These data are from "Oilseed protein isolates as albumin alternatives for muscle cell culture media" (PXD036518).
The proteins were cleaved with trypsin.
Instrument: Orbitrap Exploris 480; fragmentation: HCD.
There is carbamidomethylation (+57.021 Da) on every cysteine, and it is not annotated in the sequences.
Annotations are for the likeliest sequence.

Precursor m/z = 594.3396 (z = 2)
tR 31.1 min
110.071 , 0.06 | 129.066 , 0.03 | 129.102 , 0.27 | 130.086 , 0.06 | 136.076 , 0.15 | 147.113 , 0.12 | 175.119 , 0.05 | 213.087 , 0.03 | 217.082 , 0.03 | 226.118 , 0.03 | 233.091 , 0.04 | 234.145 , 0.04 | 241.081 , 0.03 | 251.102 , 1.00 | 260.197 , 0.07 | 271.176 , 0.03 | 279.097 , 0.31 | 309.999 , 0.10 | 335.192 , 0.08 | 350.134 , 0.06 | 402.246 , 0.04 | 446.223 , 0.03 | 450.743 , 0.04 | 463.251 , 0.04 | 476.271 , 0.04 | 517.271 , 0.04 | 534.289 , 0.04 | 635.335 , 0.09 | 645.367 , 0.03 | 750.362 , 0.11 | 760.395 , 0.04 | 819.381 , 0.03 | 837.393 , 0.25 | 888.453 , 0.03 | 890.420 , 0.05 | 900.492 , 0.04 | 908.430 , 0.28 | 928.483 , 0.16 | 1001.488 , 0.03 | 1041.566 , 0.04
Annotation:
147.113 → y1
260.197 → y2
476.271 → y4
928.483 → b8
1041.566 → b9
129.102 → y1-H2O
130.086 → y1-NH3
450.743 → y8-H2O++
900.492 → a8
Leading candidate: LRQSQVSELK, leaning, 75%
Measured neutral mass: 1186.665 Da